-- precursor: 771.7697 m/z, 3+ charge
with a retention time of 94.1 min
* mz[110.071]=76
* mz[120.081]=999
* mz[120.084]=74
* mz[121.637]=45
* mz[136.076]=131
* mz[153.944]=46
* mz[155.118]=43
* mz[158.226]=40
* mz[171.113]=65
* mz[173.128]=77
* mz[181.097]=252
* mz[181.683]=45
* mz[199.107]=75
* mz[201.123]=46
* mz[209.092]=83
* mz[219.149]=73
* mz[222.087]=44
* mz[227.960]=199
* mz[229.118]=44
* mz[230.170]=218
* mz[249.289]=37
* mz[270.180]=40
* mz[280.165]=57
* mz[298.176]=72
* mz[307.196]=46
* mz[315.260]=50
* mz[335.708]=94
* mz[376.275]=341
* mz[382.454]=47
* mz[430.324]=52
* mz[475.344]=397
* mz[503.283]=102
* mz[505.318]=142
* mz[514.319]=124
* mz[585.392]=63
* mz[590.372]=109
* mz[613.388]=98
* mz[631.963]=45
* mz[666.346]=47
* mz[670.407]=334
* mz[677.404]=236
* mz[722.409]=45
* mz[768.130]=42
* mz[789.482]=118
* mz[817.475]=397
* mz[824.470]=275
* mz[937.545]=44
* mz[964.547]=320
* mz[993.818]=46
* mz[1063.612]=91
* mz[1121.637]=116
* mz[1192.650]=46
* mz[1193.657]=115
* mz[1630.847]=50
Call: [+229.1629]-IGNVGFFVEPTVFSDVK[+229.1629]
Chance of being right: 99%
Next best: none
Modifications: a TMT 6/10/11-plex tag on the N-terminus and a TMT 6/10/11-plex tag on K17
Precursor mass error: +2.2 ppm
Cleavages seen: 12 of 16
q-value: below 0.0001
Neutral mass: 2312.287 Da
Fragment matches: 376.275 is y1, 475.344 is y2, 590.372 is y3, 677.404 is y4, 824.470 is y5, 1121.637 is y8, 514.319 is b3, 613.388 is b4, 670.407 is b5, 817.475 is b6, 964.547 is b7, 1063.612 is b8, 1192.650 is b9, 315.260 is a1, 585.392 is a4, 789.482 is a6, 171.113 is int PT-CO, 173.128 is int TV-CO, 181.097 is int PT-H2O, 199.107 is int PT, 201.123 is int TV, 229.118 is int VE, 280.165 is int PTV-H2O, 298.176 is int PTV, 120.081 is imm F, 230.170 is cleaved tag

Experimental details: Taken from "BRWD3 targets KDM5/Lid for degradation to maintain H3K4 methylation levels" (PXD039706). In terms of species, the sample is from Drosophila melanogaster. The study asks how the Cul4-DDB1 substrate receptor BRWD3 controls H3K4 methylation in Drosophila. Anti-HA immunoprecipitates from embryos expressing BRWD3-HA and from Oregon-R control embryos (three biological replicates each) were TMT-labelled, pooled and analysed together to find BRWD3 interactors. The sample: material: embryos; time: 18-24 h after egg laying; extract: anti-HA immunoprecipitation; mixed conditions: BRWD3-HA IP and Oregon-R control IP, 3 replicates each. Protein digestion was performed with trypsin. Peptides were fragmented with HCD and the spectra were recorded on Orbitrap Fusion.